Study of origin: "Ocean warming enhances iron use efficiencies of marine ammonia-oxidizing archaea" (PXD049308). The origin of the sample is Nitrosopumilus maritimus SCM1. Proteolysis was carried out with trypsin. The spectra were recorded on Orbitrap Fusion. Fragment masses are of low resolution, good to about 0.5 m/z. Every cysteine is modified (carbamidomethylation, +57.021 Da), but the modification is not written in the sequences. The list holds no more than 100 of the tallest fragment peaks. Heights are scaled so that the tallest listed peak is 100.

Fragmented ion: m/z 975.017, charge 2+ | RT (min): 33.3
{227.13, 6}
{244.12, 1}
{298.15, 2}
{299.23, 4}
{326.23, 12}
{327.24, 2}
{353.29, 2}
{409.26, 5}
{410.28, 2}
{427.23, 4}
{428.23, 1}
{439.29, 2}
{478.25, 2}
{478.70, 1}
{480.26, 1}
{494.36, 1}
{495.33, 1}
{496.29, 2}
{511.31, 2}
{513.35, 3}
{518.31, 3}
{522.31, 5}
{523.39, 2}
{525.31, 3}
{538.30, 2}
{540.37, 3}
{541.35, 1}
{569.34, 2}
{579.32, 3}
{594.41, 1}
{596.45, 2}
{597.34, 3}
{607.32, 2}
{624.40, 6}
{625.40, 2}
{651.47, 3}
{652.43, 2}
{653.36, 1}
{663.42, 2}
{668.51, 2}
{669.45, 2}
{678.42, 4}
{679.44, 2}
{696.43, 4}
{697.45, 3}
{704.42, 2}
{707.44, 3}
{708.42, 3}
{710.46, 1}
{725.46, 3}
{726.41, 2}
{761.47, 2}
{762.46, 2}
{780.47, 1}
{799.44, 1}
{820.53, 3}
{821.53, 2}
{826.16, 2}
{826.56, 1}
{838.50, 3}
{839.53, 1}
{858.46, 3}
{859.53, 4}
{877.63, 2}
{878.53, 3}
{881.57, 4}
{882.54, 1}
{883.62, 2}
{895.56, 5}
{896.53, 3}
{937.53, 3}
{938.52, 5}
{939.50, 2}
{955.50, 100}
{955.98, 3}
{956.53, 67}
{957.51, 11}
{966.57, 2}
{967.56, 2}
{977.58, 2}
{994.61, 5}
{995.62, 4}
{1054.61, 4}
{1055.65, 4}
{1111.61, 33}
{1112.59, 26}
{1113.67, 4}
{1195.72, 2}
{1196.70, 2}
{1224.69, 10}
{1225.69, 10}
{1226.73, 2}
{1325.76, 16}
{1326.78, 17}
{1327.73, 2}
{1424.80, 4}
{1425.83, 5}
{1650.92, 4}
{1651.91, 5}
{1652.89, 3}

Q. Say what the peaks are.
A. y5+ at 518.31 | y6+ at 704.42 | y8+ at 858.46 | y9+ at 955.50 | y9++ at 478.25 | y10+ at 1054.61 | y11+ at 1111.61 | y12+ at 1224.69 | y13+ at 1325.76 | y14+ at 1424.80 | y16+ at 1650.92 | b3+ at 299.23 | b5+ at 525.31 | b6+ at 624.40 | b7+ at 725.46 | b8+ at 838.50 | b9+ at 895.56 | b10+ at 994.61 | y9-H2O+ at 937.53 | y9-NH3+ at 938.52 | b7-H2O+ at 707.44 | b8-H2O+ at 820.53 | b9-NH3+ at 878.53 | b10-NH3+ at 977.58 | b6+ M+1 at 625.40 | b7+ M+1 at 726.41 | b8+ M+1 at 839.53 | b9+ M+1 at 896.53 | y9-NH3+ M+1 at 939.50 | y11+ M+1 at 1112.59 | y16+ M+1 at 1651.91

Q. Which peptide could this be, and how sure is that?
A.
1) LGQPEVTIGVPPGWGGTQR: 99%